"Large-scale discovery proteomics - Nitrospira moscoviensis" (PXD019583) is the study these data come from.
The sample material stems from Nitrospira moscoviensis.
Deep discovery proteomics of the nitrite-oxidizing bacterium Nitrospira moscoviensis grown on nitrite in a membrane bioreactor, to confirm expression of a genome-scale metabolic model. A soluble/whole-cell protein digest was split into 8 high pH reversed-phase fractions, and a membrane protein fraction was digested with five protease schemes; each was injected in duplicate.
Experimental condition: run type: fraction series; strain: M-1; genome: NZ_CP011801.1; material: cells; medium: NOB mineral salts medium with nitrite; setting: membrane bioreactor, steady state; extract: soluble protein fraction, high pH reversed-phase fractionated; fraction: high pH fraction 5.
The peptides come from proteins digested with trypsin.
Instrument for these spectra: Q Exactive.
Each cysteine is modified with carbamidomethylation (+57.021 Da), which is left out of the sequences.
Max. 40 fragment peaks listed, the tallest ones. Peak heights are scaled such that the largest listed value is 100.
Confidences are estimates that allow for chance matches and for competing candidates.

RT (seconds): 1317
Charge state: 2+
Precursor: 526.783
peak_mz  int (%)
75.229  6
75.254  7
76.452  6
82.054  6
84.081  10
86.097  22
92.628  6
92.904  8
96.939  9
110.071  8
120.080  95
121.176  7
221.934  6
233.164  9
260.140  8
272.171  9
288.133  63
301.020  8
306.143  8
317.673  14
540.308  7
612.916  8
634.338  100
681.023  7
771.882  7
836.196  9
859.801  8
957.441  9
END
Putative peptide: GTFIPQHPR (fairly confident)
Formula: C48H73N15O12
Theoretical neutral mass: 1051.5563 Da
Backbone bonds with an ion: 3 of 8
Protein match: Chromosome partition protein Smc (smc, A0A0K2G869)
Location: 586-594
Protein's organism: Nitrospira moscoviensis
Fragment annotation: y(5) = 634.338 | Imm-F = 120.080 | b(3)-H2O = 288.133 | Imm-L/I = 86.097 | y(5)²⁺ = 317.673 | y(2) = 272.171 | Imm-H = 110.071 | b(3) = 306.143